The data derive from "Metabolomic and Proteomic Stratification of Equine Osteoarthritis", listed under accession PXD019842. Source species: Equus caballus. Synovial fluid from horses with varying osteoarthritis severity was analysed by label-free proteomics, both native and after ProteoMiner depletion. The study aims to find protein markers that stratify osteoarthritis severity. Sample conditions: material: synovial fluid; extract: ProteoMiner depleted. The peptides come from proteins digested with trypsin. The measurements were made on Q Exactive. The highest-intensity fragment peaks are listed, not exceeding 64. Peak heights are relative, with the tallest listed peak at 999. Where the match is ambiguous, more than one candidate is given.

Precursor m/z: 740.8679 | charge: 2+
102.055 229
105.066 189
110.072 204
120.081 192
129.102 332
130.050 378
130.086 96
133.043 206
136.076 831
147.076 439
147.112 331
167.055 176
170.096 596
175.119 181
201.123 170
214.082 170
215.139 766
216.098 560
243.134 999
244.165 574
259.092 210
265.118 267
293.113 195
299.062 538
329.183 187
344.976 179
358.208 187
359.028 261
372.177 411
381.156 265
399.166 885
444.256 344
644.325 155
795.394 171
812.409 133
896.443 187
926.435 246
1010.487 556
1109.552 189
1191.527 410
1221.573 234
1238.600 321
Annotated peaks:
* 102.055 = imm. E
* 130.050 = y1-NH3
* 136.076 = imm. Y
* 147.076 = y1
* 215.139 = a2
* 243.134 = b2
* 372.177 = b3
* 795.394 = y6
* 896.443 = y7
* 1010.487 = y8
* 1109.552 = y9
* 1221.573 = b10
* 1238.600 = y10
Match: LEEVNTYRTDLQ - 99%
Elemental formula: C63H101N17O24; Calculated mass: 1479.7205 Da; Error: +0.5 ppm; Explained intensity: 40%; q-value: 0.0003; Source protein: Apolipoprotein A-IV (APOA4, F6RZ27); Location: 69-80; Precursor neutral mass: 1479.721 Da; Specificity: one end was not made by the enzyme; Order not fixed by the main ion series: L1-E2, Y7-D10